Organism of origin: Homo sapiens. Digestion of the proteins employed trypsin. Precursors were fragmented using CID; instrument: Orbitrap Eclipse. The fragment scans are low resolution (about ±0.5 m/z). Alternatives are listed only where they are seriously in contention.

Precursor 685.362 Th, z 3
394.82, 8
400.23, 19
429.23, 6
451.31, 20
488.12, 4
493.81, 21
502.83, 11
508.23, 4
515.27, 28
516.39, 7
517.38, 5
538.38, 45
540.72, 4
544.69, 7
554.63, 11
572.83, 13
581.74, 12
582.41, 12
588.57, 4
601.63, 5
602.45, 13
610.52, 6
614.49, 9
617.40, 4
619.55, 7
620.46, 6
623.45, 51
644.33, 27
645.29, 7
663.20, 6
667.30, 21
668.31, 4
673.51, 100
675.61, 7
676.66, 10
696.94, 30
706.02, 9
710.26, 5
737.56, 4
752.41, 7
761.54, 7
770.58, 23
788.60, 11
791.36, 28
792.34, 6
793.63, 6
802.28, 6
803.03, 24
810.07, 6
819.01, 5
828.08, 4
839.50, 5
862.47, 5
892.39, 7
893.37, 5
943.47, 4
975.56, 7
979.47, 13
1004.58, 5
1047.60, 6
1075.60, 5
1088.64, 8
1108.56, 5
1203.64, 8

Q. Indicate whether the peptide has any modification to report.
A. Yes, it has a TMTpro tag on the N-terminus.

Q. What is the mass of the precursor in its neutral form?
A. That works out to 2053.064 Da: (m/z − 1.00728) × 3.

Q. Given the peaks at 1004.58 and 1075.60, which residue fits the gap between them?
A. Measured gap 71.02 versus residue mass 71.04: a match to alanine (A).

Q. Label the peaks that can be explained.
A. 400.23 is y3 +PQR | 515.27 is y4 +D | 644.33 is y5 +E | 791.36 is y6 +F | 892.39 is y7 +T | 979.47 is y8 +S | 788.60 is b5 | 394.82 is b5(2+) | 1004.58 is b7 +SE | 502.83 is b7(2+) | 1075.60 is b8 +A | 538.38 is b8(2+) | 706.02 is b11(2+) +STF | 828.08 is b13(2+) +ED | 572.83 is b9-18(2+) | 623.45 is b10-18(2+) | 696.94 is b11-18(2+) | 770.58 is b12(2+) or b5-18 | 516.39 is y4+i | 645.29 is y5+i | 792.34 is y6+i | 893.37 is y7+i

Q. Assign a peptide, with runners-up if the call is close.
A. (tmtpro)-LVSALSEASTFEDPQR
Estimated confidence: 0.99

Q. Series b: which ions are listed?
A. b5, b7, b8, b11 and b13.

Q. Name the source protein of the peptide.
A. Sterile alpha motif domain-containing protein 11 (SAMD11, Q96NU1), residues 195 to 210.